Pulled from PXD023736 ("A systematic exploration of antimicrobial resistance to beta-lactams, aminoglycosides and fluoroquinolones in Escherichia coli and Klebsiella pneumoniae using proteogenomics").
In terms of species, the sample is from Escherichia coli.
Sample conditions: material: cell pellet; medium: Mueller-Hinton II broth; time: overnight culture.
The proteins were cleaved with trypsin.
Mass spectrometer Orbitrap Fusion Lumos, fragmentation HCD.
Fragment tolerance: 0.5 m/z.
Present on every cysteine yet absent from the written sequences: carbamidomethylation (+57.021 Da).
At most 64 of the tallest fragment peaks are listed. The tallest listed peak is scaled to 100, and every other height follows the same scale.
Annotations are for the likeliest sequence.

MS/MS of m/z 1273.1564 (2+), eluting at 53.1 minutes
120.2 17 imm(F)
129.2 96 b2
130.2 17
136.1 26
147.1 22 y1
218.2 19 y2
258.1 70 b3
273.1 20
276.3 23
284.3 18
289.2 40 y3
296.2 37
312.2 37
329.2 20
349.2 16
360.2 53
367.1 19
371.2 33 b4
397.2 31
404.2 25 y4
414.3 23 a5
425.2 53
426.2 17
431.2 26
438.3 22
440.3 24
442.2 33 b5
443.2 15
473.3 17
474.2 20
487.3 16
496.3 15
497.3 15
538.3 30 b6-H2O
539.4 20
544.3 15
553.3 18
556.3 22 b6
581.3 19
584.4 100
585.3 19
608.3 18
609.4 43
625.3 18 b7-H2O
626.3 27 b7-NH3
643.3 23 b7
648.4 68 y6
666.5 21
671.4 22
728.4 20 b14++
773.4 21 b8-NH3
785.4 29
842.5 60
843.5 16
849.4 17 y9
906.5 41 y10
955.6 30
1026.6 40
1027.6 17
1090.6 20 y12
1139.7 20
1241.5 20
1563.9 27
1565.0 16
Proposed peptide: GAELANSFKPDVIIALGGGSPM(ox)DAAK (very high, 99%)
Modified residues: oxidation on M22
Formula: C111H181N29O37S
Theoretical neutral mass: 2544.2894 Da
Bond coverage: 14 of 25
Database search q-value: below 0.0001
From protein: Bifunctional aldehyde-alcohol dehydrogenase AdhE (adhE, P0A9Q8)
Protein's organism: Escherichia coli
Order not shown by the fragments: G1-A2, F8-I14, A15-L16, G18-S20, P21-M22